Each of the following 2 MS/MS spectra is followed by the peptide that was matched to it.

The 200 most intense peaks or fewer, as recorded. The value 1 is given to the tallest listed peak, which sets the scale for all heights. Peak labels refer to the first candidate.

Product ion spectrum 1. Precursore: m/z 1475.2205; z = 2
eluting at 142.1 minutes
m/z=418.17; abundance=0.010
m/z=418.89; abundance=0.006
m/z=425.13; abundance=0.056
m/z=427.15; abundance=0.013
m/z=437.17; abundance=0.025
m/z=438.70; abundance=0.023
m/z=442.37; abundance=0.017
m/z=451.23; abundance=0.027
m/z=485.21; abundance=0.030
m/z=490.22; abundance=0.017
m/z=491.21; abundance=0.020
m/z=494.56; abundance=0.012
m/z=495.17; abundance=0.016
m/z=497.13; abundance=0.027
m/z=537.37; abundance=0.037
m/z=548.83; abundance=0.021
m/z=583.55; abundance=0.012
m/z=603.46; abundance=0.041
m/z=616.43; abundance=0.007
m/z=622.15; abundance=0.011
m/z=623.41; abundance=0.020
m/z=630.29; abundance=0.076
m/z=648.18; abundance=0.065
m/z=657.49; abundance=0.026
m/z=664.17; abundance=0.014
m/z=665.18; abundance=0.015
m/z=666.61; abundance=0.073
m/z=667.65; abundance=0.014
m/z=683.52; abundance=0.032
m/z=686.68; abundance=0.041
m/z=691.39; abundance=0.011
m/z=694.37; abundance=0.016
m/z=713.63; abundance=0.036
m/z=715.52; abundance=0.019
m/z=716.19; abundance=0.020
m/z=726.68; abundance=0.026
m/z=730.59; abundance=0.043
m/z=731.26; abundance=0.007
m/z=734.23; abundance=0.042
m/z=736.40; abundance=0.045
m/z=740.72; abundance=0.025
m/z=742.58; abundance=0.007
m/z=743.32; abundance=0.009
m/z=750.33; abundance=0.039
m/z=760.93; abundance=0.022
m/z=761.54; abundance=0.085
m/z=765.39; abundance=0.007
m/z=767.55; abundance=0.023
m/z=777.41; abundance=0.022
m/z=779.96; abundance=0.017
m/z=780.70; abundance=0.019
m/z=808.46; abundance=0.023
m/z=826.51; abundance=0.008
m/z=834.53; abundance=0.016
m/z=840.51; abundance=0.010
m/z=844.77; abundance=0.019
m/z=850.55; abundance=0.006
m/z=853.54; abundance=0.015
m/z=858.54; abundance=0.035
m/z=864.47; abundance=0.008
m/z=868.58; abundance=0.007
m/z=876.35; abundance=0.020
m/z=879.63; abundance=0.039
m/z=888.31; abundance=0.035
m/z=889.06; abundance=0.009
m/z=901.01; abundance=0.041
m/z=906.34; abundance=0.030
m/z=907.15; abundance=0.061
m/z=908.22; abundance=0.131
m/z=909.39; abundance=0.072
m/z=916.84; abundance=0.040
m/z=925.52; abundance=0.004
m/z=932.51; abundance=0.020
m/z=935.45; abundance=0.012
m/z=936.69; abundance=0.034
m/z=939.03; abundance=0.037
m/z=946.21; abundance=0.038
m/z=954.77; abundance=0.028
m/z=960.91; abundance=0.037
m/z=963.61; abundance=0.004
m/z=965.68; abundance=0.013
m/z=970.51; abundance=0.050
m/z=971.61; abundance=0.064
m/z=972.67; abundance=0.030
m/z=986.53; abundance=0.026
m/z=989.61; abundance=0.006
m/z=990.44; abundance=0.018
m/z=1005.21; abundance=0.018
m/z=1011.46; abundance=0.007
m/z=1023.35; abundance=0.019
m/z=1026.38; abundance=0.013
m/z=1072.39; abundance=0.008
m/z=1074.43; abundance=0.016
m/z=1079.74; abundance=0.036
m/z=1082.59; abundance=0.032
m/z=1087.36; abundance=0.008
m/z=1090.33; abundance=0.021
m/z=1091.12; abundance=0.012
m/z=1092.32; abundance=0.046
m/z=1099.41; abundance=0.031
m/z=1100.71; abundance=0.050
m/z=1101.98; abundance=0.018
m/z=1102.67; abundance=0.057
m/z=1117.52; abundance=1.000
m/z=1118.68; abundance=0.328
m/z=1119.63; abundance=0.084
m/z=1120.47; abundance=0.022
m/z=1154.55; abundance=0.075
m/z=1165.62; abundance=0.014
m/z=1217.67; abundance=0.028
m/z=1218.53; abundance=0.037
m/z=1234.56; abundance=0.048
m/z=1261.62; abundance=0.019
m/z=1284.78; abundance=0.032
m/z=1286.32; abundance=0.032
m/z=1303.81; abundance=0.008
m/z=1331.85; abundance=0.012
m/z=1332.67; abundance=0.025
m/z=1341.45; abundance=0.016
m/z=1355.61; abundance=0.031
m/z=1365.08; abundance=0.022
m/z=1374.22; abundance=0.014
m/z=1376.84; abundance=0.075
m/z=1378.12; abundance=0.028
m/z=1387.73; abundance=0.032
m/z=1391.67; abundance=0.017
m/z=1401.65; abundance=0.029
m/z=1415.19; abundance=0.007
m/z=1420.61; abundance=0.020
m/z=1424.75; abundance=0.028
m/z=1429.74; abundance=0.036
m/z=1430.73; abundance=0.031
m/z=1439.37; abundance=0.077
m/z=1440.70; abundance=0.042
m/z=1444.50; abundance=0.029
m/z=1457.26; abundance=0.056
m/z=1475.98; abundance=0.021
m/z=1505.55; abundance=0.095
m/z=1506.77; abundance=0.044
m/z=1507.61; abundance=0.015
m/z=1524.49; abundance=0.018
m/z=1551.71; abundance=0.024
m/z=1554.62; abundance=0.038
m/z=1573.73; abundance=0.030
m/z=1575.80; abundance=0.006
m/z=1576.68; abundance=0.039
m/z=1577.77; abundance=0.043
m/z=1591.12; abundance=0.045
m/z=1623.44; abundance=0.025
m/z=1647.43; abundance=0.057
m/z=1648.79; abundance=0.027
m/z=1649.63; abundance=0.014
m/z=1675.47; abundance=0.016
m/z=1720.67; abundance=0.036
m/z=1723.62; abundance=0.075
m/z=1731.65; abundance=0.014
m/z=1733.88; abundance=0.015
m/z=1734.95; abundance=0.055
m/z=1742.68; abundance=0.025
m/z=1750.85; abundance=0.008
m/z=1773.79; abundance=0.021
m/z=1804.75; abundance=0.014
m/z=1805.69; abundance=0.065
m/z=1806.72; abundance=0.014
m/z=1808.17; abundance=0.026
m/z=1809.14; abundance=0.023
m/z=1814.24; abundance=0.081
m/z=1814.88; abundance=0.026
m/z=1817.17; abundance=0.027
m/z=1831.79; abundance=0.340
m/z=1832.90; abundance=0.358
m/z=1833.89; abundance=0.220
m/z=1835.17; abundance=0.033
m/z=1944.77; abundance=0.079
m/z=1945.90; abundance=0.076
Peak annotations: 1117.52 is y12 | 1831.79 is y19 | 908.22 is b7 | 1505.55 is y15 | 761.54 is b6 | 630.29 is b5-H2O | 909.39 is b7 13C | 648.18 is b5 | 1577.77 is y16 13C | 1576.68 is y16 | 1355.61 is b12-H2O | 906.34 is y9 | 1573.73 is b14 | 623.41 is y6
Candidates, best first:
* EIFEELFPLPSAAEC(+57.02)VPGGPSVAC(+57.02)SSAK	0.90
Formula: C130H201N31O43S2 | Intensity explained: 28% | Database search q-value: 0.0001 | Residues the ladder does not order: E1-E5, P8-L9, P10-A12, C15-V16, P17-G19, P20-V22, A23-K28

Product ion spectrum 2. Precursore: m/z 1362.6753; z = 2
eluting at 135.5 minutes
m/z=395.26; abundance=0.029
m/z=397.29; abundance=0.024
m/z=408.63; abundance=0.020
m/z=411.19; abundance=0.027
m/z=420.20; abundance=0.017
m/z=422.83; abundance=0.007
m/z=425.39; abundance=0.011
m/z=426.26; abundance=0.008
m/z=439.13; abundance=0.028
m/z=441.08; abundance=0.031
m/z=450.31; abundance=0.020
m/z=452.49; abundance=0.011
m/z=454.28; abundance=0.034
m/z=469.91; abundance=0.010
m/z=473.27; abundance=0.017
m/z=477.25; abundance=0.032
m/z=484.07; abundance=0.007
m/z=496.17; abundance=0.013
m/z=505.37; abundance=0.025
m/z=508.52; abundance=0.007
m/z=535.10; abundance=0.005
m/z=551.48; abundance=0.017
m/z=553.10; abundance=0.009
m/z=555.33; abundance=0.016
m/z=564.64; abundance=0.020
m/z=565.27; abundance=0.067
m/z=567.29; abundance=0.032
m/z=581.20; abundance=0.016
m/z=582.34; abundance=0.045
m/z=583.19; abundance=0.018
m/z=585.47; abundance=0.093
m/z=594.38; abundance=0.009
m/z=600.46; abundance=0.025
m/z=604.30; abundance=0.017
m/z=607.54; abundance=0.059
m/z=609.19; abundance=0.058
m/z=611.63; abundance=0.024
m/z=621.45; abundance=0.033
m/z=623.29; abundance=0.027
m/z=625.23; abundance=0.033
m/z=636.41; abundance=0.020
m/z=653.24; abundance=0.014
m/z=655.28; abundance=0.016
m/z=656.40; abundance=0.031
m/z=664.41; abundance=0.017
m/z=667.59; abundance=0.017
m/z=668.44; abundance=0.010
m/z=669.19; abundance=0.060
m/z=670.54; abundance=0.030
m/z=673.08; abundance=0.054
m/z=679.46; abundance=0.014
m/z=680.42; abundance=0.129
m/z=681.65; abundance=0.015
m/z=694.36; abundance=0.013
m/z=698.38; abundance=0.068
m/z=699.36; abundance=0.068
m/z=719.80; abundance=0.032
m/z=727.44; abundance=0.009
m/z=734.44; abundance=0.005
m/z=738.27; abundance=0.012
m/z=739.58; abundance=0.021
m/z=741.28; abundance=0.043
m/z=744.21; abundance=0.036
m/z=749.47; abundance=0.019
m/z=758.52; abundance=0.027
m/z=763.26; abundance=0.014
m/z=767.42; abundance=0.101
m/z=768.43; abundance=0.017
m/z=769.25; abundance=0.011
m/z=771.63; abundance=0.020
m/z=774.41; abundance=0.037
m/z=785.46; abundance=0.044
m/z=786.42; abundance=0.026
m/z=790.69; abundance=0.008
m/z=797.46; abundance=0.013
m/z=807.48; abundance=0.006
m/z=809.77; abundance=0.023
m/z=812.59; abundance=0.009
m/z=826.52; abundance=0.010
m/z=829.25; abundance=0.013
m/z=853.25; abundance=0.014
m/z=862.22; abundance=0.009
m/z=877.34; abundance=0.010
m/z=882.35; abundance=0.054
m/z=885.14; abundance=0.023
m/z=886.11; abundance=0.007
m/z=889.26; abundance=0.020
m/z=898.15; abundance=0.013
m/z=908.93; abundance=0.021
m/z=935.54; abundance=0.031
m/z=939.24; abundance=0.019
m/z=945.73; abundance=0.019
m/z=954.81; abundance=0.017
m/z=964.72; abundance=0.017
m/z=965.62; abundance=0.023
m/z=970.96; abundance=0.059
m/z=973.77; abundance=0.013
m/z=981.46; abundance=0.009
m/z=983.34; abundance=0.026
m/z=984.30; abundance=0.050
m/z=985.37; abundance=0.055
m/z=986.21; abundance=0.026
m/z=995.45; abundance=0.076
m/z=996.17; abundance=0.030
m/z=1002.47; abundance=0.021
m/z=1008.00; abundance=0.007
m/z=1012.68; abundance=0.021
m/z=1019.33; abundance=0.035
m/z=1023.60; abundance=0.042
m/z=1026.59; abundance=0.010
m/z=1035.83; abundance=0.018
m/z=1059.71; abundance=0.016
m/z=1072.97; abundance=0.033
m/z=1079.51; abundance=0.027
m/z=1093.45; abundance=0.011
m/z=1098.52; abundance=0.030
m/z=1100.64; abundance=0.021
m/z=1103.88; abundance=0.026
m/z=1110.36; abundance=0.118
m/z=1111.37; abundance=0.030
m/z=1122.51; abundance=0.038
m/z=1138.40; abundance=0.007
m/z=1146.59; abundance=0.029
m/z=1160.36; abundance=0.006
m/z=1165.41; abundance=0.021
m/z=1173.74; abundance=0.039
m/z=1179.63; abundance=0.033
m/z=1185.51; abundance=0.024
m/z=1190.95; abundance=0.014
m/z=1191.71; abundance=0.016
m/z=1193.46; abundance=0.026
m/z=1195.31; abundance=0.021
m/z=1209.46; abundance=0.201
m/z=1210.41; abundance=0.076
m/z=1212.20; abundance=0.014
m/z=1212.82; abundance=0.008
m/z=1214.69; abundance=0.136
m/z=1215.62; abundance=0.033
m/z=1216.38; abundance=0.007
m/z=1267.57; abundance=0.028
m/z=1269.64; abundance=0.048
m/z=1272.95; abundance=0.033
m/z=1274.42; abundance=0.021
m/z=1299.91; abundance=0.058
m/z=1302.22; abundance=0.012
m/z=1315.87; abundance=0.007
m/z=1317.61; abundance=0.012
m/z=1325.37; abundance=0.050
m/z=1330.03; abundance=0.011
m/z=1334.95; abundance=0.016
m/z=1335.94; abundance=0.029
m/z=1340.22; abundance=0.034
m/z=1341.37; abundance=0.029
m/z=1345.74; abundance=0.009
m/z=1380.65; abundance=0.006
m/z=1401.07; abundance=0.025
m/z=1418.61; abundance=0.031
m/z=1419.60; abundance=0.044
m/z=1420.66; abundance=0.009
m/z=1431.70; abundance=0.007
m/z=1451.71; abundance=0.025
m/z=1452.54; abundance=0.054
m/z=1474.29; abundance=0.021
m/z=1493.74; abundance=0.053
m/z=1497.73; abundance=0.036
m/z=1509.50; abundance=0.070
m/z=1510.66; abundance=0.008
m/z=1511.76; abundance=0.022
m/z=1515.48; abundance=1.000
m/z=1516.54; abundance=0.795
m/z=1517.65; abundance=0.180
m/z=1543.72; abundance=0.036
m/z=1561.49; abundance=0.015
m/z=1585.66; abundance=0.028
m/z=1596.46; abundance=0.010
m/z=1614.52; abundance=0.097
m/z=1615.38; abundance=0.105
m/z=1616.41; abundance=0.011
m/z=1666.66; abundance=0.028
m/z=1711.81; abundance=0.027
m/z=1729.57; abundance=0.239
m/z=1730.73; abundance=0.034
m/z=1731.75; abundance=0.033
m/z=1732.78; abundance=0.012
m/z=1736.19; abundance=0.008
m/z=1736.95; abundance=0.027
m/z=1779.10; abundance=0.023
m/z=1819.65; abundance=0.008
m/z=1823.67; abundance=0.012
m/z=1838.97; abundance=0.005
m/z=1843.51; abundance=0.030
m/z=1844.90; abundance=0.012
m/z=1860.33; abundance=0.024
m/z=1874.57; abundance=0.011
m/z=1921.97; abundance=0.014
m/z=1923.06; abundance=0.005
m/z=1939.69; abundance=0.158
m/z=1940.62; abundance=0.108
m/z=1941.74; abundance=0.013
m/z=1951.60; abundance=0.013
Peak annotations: 1515.48 is y14 | 1516.54 is y14 13C | 1729.57 is y16 | 1209.46 is b12 | 1939.69 is y18 | 680.42 is b7-H2O or y6 | 1110.36 is b11 | 1940.62 is y18 13C | 1615.38 is y15 13C | 767.42 is b8-H2O | 1614.52 is y15 | 995.45 is b10 | 1210.41 is b12 13C | 698.38 is b7 | 565.27 is y5 | 985.37 is y9 | 882.35 is b9 | 1730.73 is y16 13C | 1111.37 is b11 13C | 986.21 is y9 13C | 768.43 is b8-H2O 13C
Candidates, best first:
* ILASDVVSPLDVPGFDNSAM(+15.99)DGYAVR	0.90
Formula: C119H186N30O41S | Intensity explained: 45% | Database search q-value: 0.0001 | Residues the ladder does not order: I1-V7, P13-N17, S18-D21, G22-R26

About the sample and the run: Sample source (organism): Escherichia coli. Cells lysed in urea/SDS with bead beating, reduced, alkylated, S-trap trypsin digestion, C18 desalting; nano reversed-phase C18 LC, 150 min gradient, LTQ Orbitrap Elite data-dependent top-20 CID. Experimental condition: material: cells. The protease here was trypsin. MS instrument: LTQ Orbitrap Elite | fragmentation: CID. Low-resolution MS/MS; allow 0.5 m/z on fragment masses.